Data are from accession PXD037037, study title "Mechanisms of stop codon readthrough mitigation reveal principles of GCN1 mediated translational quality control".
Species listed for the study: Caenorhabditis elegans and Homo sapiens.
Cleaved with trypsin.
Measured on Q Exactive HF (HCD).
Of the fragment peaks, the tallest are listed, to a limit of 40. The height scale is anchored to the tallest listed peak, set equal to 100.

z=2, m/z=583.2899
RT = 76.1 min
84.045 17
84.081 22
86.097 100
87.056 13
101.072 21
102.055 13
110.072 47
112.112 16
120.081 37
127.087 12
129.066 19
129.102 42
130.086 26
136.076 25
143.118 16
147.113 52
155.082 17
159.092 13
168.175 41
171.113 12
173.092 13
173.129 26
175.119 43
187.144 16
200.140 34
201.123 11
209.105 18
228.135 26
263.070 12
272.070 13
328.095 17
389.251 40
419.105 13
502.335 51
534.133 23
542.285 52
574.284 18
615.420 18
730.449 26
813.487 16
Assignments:
84.045	imm(Q-NH3)
86.097	imm(L/I)
101.072	a(1)+
175.119	y(1)+
272.070	b(2)-NH3+
389.251	y(3)+
419.105	b(3)-NH3+
502.335	y(4)+
534.133	b(4)-NH3+
574.284	precursor-H2O++
615.420	y(5)+
730.449	y(6)+
813.487	y(7)-CH4SO+
Proposed peptide: QC[+57.0215]M[+15.9949]DIITIR
Probability: 99%
Also possible: none in contention
Mods: carbamidomethylation on C2 and oxidation on M3; Elemental formula: C47H84N14O16S2; Matched intensity: 38%; Backbone bonds with an ion: 5 of 8; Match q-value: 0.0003; From protein: C6 domain-containing protein (CELE_F08F1.4, A0A4V0IJ83); Protein's organism: Caenorhabditis elegans; Observed mass: 1164.565 Da